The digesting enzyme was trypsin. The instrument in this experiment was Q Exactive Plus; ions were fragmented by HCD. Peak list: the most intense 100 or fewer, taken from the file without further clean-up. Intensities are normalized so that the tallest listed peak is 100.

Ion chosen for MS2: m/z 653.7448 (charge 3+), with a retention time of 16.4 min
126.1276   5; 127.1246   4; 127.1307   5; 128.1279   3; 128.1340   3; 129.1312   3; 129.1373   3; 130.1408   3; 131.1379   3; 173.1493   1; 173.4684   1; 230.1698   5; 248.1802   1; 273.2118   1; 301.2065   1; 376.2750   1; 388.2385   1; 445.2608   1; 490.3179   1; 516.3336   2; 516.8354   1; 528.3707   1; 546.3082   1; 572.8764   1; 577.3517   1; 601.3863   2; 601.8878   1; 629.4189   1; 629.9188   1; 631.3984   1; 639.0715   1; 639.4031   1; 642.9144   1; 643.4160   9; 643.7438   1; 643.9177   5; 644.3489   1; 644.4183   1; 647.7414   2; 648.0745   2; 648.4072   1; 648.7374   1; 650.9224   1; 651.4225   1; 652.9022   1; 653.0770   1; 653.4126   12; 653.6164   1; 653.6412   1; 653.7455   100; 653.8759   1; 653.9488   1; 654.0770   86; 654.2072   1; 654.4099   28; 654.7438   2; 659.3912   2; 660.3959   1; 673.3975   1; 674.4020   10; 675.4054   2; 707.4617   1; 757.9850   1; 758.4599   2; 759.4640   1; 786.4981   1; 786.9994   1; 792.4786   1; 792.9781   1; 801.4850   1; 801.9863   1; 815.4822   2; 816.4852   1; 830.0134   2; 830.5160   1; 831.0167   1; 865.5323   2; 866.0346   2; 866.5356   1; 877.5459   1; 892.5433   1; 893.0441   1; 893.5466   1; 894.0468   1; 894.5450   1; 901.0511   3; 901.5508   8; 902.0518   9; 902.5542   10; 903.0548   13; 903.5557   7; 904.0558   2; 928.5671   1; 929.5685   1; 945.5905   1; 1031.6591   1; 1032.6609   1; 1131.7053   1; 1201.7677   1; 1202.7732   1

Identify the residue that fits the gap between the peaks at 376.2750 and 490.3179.
The difference is 114.0429, which corresponds to asparagine (N), residue mass 114.0429.

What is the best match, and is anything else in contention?
1. (+229.16)-ASGTIVGIK(+229.16)PSNK(+229.16) - 99%

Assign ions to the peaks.
126.1276 reporter; 127.1246 reporter; 127.1307 reporter; 128.1279 reporter; 128.1340 reporter; 129.1312 reporter; 129.1373 reporter; 130.1408 reporter; 131.1379 reporter; 230.1698 tag ion; 273.2118 a1; 301.2065 b1; 376.2750 y1; 388.2385 b2; 445.2608 b3; 490.3179 y2; 516.3336 y5^2; 516.8354 y5^2 13C; 528.3707 int GIK(+229.16); 546.3082 b4; 572.8764 y6^2; 577.3517 y3; 601.3863 y7^2; 601.8878 y7^2 13C; 631.3984 a5; 643.4160 b9^2; 643.9177 b9^2 13C; 644.4183 b9^2 13C2; 647.7414 precursor-H2O^3; 648.0745 precursor-H2O^3 13C; 648.4072 precursor-H2O^3 13C2; 648.7374 precursor-H2O^3 13C3; 650.9224 y8^2; 651.4225 y8^2 13C; 653.7455 precursor^3; 654.0770 precursor^3 13C; 654.4099 precursor^3 13C2; 654.7438 precursor^3 13C3; 659.3912 b5; 660.3959 b5 13C; 674.4020 y4; 675.4054 y4 13C; 707.4617 y9^2; 757.9850 y10^2; 758.4599 b6; 759.4640 b6 13C; 786.4981 y11^2; 786.9994 y11^2 13C; 792.4786 b12^2; 792.9781 b12^2 13C; 815.4822 b7; 816.4852 b7 13C; 830.0134 y12^2; 830.5160 y12^2 13C; 831.0167 y12^2 13C2; 928.5671 b8; 929.5685 b8 13C; 1031.6591 y5; 1032.6609 y5 13C; 1201.7677 y7; 1202.7732 y7 13C

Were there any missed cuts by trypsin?
The peptide contains none.

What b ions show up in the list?
b1, b2, b3, b4, b5, b6, b7, b8, b9 and b12.

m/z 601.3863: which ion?
The annotation at m/z 601.3863 is y7^2, which stands for the last 7 residues (GIKPSNK), charge 2+.

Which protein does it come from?
Arginine biosynthesis bifunctional protein ArgJ, mitochondrial (CTHT_0066530, G0SGJ3, Chaetomium thermophilum), residues 79 to 91.